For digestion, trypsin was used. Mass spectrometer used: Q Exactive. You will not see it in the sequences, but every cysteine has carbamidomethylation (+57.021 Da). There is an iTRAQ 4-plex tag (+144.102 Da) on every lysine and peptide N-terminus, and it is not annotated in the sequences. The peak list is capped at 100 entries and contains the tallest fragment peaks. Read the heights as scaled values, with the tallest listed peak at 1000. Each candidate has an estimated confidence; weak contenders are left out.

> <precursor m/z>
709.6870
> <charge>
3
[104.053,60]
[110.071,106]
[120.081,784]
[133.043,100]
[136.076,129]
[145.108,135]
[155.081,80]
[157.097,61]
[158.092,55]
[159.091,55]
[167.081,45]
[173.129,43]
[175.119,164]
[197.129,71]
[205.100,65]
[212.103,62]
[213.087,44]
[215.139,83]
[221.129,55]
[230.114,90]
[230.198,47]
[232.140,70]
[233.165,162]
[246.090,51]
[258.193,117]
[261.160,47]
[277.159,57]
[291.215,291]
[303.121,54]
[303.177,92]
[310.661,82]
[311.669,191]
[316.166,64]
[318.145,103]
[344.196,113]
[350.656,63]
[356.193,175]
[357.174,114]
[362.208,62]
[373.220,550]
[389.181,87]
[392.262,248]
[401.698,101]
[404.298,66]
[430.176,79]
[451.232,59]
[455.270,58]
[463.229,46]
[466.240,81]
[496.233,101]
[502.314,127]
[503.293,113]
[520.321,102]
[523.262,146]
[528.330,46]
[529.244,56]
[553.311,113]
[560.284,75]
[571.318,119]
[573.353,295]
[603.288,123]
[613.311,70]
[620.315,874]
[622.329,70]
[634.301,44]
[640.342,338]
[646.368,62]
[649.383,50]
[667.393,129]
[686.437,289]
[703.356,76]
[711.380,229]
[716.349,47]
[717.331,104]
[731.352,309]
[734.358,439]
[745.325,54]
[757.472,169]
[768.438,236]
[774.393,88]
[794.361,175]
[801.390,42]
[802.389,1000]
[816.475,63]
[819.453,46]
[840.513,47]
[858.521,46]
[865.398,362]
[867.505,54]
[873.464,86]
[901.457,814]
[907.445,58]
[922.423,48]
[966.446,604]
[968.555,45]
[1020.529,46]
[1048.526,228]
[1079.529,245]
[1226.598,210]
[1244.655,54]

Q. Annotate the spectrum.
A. 104.053 = imm. M | 120.081 = imm. F | 133.043 = imm. C(cam) | 136.076 = imm. Y | 145.108 = tag ion | 155.081 = internal PG | 158.092 = y1-NH3 | 175.119 = y1 | 197.129 = internal IT-H2O | 212.103 = internal NP | 213.087 = internal DP | 215.139 = internal IT | 230.198 = a1 | 232.140 = y2 | 233.165 = internal FI-CO | 246.090 = internal MN | 258.193 = b1 | 261.160 = internal FI | 303.177 = y3 | 310.661 = y6++ | 318.145 = internal PGY | 344.196 = internal FIT-H2O | 362.208 = internal FIT | 373.220 = b2 | 389.181 = internal PGYA | 430.176 = internal PTCA | 466.240 = y4 | 523.262 = y5 | 529.244 = internal PTCAV | 553.311 = b4-H2O | 571.318 = b4 | 603.288 = y6-NH3 | 620.315 = y6 | 703.356 = a5 | 717.331 = y7-NH3 | 731.352 = b5 | 734.358 = y7 | 774.393 = a6 | 802.389 = b6 | 865.398 = y8 | 873.464 = a7 | 901.457 = b7 | 966.446 = y9 | 1020.529 = a8 | 1048.526 = b8 | 1079.529 = y10 | 1226.598 = y11 | 1244.655 = b10-H2O

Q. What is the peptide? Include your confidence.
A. LDPTCAVFITMNPGYAGR
ID confidence: 0.99

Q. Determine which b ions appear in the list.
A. b1, b2, b4, b5, b6, b7 and b8.

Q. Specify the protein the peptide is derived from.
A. Dynein axonemal heavy chain 7 (Dnah7b, L7N1Y0), residues 1464 to 1481 (other genes whose proteins hold it: 2).

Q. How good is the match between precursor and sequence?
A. Error -0.9 ppm vs. calculated m/z 709.6876.